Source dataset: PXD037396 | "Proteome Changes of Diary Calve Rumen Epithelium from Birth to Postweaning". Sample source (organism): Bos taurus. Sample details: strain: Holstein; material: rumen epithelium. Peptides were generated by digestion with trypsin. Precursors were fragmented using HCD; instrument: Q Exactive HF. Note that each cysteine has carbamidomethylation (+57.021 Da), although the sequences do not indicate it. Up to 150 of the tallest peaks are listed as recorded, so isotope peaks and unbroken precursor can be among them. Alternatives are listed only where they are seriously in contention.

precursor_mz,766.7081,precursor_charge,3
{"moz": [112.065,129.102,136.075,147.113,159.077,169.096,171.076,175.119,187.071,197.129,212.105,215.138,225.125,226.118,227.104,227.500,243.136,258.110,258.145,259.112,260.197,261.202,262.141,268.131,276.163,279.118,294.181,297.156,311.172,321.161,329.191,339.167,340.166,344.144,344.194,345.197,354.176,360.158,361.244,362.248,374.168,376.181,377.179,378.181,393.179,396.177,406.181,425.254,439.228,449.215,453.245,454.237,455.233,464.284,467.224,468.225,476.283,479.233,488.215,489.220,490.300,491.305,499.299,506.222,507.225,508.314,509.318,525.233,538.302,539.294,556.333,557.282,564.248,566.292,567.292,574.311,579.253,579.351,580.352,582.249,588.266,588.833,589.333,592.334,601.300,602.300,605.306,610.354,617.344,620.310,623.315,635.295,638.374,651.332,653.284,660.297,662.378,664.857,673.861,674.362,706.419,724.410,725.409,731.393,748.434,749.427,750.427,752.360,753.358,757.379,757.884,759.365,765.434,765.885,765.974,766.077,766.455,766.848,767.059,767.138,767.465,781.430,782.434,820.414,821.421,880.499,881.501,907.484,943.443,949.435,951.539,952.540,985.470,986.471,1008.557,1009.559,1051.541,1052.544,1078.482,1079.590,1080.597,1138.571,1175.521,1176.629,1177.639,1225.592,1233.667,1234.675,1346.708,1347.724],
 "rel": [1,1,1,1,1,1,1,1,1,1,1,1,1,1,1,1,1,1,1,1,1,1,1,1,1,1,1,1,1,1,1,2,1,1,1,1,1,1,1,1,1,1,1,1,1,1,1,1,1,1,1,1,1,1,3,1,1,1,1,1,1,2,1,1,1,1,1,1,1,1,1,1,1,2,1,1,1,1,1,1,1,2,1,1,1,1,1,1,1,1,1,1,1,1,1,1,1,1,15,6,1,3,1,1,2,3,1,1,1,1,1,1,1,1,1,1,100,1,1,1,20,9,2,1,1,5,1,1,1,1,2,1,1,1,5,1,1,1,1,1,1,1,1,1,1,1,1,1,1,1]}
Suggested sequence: ASASSGAQVGGSISSGSSASSVTVTR
Conf.: 90%
Modifications: none | Calculated monoisotopic mass: 2297.1095 Da | Matched intensity: 4% | Backbone bonds with an ion: 12 of 25 | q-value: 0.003 | Precursor neutral mass: 2297.102 Da | Order not fixed by the main ion series: A1-S2, A3-Q8, G10-I13, G16-S17, S18-A19, S21-V22, T23-V24
Explained peaks: b2 = 159.077, y1 = 175.119, b3-H2O = 212.105, y2 = 276.163, y4 = 476.283, b8 = 660.297, y6 = 662.378, y7-H2O = 731.393, y7 = 749.427, y7 isotope = 750.427, b9 = 759.365, y9 = 907.484, y11 = 1051.541, y11 isotope = 1052.544, y12 = 1138.571, y13 = 1225.592